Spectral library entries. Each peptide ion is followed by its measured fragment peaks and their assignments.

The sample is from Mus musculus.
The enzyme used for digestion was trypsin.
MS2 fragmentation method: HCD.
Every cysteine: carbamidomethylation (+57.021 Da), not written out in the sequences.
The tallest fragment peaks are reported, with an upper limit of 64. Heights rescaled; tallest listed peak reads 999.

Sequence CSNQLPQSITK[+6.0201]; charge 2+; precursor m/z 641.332
101.071[220] (imm(Q)),
110.071[114],
116.983[132],
127.087[72],
129.066[212],
129.102[166],
133.043[283] (a1),
135.122[158] (y1-18),
136.106[94] (y1-17),
143.118[115],
153.133[153] (y1),
155.081[204],
157.061[124],
169.060[81],
171.076[272],
175.107[73],
175.119[146],
185.092[117],
186.087[125],
189.087[265],
197.128[106],
200.102[109],
213.607[112],
217.082[318],
220.075[168] (a2),
226.118[160],
229.130[105],
248.069[202] (b2),
254.180[157] (y2),
257.124[238],
268.165[75],
295.140[83] (int(PQS-18)),
300.119[102],
305.561[109],
313.150[90] (int(PQS)),
341.145[137],
342.213[122],
344.102[73] (b3-18),
356.192[88] (int(NQL)),
362.112[140] (b3),
379.138[151],
408.224[118],
426.234[118] (int(LPQS)),
454.300[115] (y4),
473.144[100] (b4-17),
490.169[148] (b4),
592.339[436],
602.803[117],
605.299[152],
679.407[999] (y6),
693.388[222],
695.836[168],
710.018[115],
710.349[95],
710.683[77],
731.331[77],
731.665[104],
792.492[171] (y7),
863.492[236],
890.402[98],
903.521[73] (y8-17),
918.900[101],
964.539[148],
1065.585[83]
Confidence: secure

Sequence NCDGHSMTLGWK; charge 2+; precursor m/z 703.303
101.072[110],
102.055[101],
110.072[610] (imm(H)),
115.051[95],
115.087[96],
120.081[214],
129.103[779] (y1-18),
130.086[475] (y1-17),
132.077[442],
133.043[172] (imm(C(cam))),
135.123[359],
136.076[268],
145.097[179],
147.113[731] (y1),
153.133[120],
155.081[109],
159.077[119],
159.092[822] (imm(W)),
169.097[123],
173.092[148],
175.119[160],
175.843[122],
195.087[118],
201.123[89],
232.176[116],
239.114[174],
244.093[119],
244.165[140],
254.125[173],
258.055[91] (b2-17),
271.151[253],
275.081[291] (b2),
288.119[91],
305.574[194],
333.192[284] (y2),
341.219[446],
390.214[387] (y3),
433.244[196],
470.271[94],
503.298[168] (y4),
538.306[92],
554.342[90],
555.326[205],
556.193[141] (a5),
572.352[644],
584.187[145] (b5),
604.346[161] (y5),
605.771[112],
646.279[116] (y11^2+),
685.380[167],
686.281[98],
686.366[999],
692.441[101],
694.785[129] (prec-17^2+),
735.388[118] (y6),
790.349[114],
820.398[95],
822.419[415] (y7),
857.068[137],
857.401[174],
959.475[117] (y8),
1016.500[155] (y9),
1073.411[200] (b10),
1131.528[204] (y10)
Confidence: secure

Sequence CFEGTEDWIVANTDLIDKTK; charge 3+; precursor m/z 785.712
101.071[80],
102.055[90] (imm(E)),
104.053[199],
110.071[145],
120.081[390] (imm(F)),
129.102[244] (y1-18),
130.065[156],
130.086[71] (y1-17),
133.043[209] (a1),
135.122[124],
136.076[108],
147.113[99] (y1),
149.074[92],
159.091[515] (imm(W)),
170.092[202],
173.128[79],
175.119[66],
185.164[65],
189.102[111],
200.139[66],
201.123[99] (int(DL-28)),
213.087[72],
215.139[73],
217.097[84],
218.095[220],
228.134[65],
229.118[70] (int(DL)),
235.090[79],
243.133[111],
245.077[63] (int(ED)),
246.090[346],
248.160[101] (y2),
260.106[122],
263.085[202],
280.111[999] (a2),
302.113[85] (int(DW)),
308.106[235] (b2),
345.103[204],
359.174[278],
376.254[130] (y3),
437.148[154] (b3),
444.256[89],
464.178[63],
491.282[168] (y4),
492.173[87],
514.179[83],
530.191[66],
536.789[100],
583.333[236],
604.366[95] (y5),
613.274[128],
670.353[117],
717.449[93] (y6),
742.456[83],
839.286[128] (b7),
933.527[76] (y8),
1025.363[83] (b8),
1047.567[143] (y9),
1072.569[174],
1083.538[291],
1101.588[64],
1118.604[268] (y10),
1217.673[236] (y11),
1330.755[63] (y12)
Confidence: secure

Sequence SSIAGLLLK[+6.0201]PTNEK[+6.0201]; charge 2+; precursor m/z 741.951
101.071[105],
102.055[101] (imm(E)),
110.072[211],
120.081[236],
127.087[101],
129.102[302],
135.122[386] (y1-18),
136.076[95],
140.070[128],
153.133[115] (y1),
155.081[146],
168.065[66],
173.128[105],
175.071[81] (b2),
175.119[185],
183.113[92],
185.092[70],
191.118[72],
199.108[72],
200.139[108],
201.123[98],
203.102[335],
227.102[75],
229.154[142],
231.097[157],
233.164[64],
242.149[135] (int(IAG)),
244.165[104],
270.144[339] (b3-18),
273.134[76],
284.103[132],
284.197[89] (int(GLL)),
288.155[166] (b3),
288.203[126],
301.129[999],
311.172[67],
341.218[325],
355.233[92] (int(IAGL)),
398.203[110] (b5-18),
413.167[73],
414.213[663],
416.213[67] (b5),
424.256[62],
442.193[62] (int(PTNE)),
499.335[103],
511.287[89] (b6-18),
529.297[63] (b6),
562.857[105] (y10^2+),
576.307[87] (y5-18),
594.318[619] (y5),
598.376[120] (y11^2+),
628.370[93],
654.918[66] (y12^2+),
662.345[70],
728.434[225] (y6),
793.388[89],
841.517[251] (y7),
930.446[110],
954.600[255] (y8),
970.587[62],
1045.469[89],
1067.685[69] (y9),
1124.705[179] (y10),
1195.742[151] (y11)
Confidence: secure

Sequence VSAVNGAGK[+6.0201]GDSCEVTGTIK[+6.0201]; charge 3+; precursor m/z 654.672
110.072[237],
113.071[94],
115.087[112],
120.081[230],
129.102[234],
131.082[100] (int(SA-28)),
135.122[729] (y1-18),
136.076[97],
136.106[157] (y1-17),
143.118[308] (int(AV-28)),
147.113[143],
153.133[303] (y1),
159.076[152] (int(SA)),
159.113[366] (a2),
169.097[554] (b2-18),
171.113[118] (int(AV)),
172.071[100] (int(NG)),
175.119[156],
182.081[101],
185.165[226],
187.108[335] (b2),
192.144[271] (int(GK[+6.0201])),
213.160[192],
216.613[94],
226.155[428],
235.119[112],
240.134[999] (b3-18),
243.109[101] (int(NGA)),
243.182[98],
254.150[284],
258.145[316] (b3),
266.217[137] (y2),
279.134[101],
329.217[159],
353.218[139],
370.245[98],
376.218[131],
377.249[147],
424.286[181] (y4),
432.220[145],
436.252[127],
470.737[204],
489.723[172],
520.272[245],
525.334[254] (y5),
534.236[128],
548.798[118],
576.813[185],
624.402[137] (y6),
646.842[472],
682.348[189] (y13^2+),
723.416[127],
746.378[348] (y15^2+),
780.437[302],
794.889[180] (y16-17^2+),
803.400[510] (y16^2+),
852.933[214] (y17^2+),
871.501[161],
888.453[146] (y18^2+),
923.456[94] (y19-17^2+),
931.969[188] (y19^2+),
940.466[404],
1039.537[286],
1172.554[357] (y11)
Confidence: secure